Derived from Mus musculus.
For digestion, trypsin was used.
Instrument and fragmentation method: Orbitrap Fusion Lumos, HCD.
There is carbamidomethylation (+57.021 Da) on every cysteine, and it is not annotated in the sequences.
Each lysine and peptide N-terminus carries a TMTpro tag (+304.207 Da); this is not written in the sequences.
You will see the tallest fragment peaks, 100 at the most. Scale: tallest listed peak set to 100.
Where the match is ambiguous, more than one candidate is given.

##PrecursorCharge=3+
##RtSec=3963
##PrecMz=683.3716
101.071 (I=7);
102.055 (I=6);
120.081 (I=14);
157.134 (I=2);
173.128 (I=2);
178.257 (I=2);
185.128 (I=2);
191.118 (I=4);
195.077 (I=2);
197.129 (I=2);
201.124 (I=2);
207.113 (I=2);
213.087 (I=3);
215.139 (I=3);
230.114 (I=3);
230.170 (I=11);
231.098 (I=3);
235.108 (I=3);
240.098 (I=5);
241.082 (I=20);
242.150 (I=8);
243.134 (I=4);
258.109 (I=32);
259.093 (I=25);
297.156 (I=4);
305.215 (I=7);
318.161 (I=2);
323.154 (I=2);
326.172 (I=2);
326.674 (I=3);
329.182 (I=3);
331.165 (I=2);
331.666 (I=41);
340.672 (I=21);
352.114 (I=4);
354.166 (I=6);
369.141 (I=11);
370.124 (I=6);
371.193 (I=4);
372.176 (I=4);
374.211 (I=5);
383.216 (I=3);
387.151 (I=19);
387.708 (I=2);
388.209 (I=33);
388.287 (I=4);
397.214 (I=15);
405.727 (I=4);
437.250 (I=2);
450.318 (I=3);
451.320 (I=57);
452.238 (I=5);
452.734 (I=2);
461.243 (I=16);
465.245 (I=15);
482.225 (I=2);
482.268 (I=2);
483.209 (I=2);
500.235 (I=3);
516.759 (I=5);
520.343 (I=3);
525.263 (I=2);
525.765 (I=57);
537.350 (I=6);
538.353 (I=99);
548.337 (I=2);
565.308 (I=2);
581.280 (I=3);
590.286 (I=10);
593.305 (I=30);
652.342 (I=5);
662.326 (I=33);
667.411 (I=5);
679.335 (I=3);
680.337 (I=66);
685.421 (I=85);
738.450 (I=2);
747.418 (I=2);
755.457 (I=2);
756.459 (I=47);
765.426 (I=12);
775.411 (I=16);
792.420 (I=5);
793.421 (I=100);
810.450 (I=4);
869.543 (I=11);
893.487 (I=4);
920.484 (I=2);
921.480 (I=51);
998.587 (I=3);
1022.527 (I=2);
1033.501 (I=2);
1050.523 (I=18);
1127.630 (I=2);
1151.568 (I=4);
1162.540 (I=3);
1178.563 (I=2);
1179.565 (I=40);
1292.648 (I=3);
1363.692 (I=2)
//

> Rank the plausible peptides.
CQSLQEELAFSK
Confidence: 0.99

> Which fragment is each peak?
| m/z | ion |
|---|---|
| 793.42 | b4+ |
| 538.35 | y2+ |
| 685.42 | y3+ |
| 680.34 | b3+ |
| 451.32 | y1+ |
| 921.48 | b5+ |
| 756.46 | y4+ |
| 1179.57 | b7+ |
| 662.33 | b3-H2O+ |
| 258.11 | int QE |
| 593.31 | b2+ |
| 259.09 | int EE |
| 241.08 | int EE-H2O |
| 387.15 | int QEE |
| 1050.52 | b6+ |
| 461.24 | int ELAF |
| 775.41 | b4-H2O+ |
| 465.25 | b1+ |
| 120.08 | imm F |
| 765.43 | a4+ |
| 369.14 | int QEE-H2O |
| 869.54 | y5+ |
| 242.15 | int LQ |
| 101.07 | imm Q |
| 305.22 | whole tag |
| 102.06 | imm E |
| 354.17 | int EEL-H2O |
| 240.10 | int QE-H2O |
| 667.41 | y3-H2O+ |
| 652.34 | a3+ |
| 372.18 | int EEL |
| 371.19 | int LQE |
| 893.49 | a5+ |
| 243.13 | int EL |
| 1151.57 | a7+ |
| 520.34 | y2-H2O+ |
| 1162.54 | b7-NH3+ |
| 500.24 | int LQEE |
| 230.11 | int QE-CO |
| 215.14 | int EL-CO |
| 998.59 | y6+ |
| 235.11 | int FS |
| 231.10 | int EE-CO |
| 1292.65 | b8+ |
| 329.18 | int QSL |
| 738.45 | y4-H2O+ |
| 565.31 | a2+ |
| 1363.69 | b9+ |
| 1127.63 | y7+ |
| 173.13 | int SL-CO |
| 185.13 | int LA |
| 157.13 | int LA-CO |
| 1033.50 | b6-NH3+ |
| 207.11 | int FS-CO |
| 201.12 | int SL |
| 437.25 | a1+ |
| 1022.53 | a6+ |

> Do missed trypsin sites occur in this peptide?
None were missed.

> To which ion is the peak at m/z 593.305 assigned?
You are looking at b2+ at m/z 593.305, which corresponds to the first 2 residues (CQ), charge 1+.

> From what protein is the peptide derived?
Lamin-B2 (Lmnb2, P21619), residues 190 to 201.